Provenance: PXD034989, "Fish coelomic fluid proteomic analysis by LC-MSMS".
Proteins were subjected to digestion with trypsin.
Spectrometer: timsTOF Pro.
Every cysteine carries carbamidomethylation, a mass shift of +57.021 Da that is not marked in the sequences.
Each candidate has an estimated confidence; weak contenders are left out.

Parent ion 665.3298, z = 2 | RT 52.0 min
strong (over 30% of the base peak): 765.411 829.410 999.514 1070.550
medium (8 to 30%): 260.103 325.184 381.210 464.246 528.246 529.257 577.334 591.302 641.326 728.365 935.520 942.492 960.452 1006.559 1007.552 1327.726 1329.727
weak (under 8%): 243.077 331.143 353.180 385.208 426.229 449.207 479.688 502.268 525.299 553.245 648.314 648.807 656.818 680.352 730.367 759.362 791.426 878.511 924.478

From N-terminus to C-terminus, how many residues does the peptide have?
It contains 12 residues.

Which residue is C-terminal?
That is lysine (K).

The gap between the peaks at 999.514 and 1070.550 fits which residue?
Here the gap is 71.036, a match for alanine (A) with its residue mass of 71.037.

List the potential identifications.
{"MQAGITSIM(ox)SFK": "99%"}

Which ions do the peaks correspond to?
{"b2-NH3": 243.077, "b2": 260.103, "b3": 331.143, "y3": 381.210, "internal-TSIM(ox)": 449.207, "y4-CH4SO": 464.246, "y4": 528.246, "y5-CH4SO": 577.334, "y11-NH3^2+": 591.302, "y5": 641.326, "prec-NH3^2+": 656.818, "y6": 728.365, "y7-CH4SO": 765.411, "y7": 829.410, "y8-H2O": 924.478, "y9-CH4SO": 935.520, "y8": 942.492, "y9": 999.514, "y10-CH4SO": 1006.559, "y10": 1070.550}

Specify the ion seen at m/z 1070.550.
m/z 1070.550 corresponds to y10, i.e. the last 10 residues (AGITSIMSFK), charge 1+.

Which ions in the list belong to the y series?
y3, y4, y5, y6, y7, y8, y9 and y10.

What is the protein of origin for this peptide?
Complement C5-like (LOC113080102, A0A6P6NJ04, Carassius auratus), residues 1056 to 1067; the same sequence is also encoded elsewhere (other genes: 11).

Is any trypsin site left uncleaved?
Missed cleavages: none.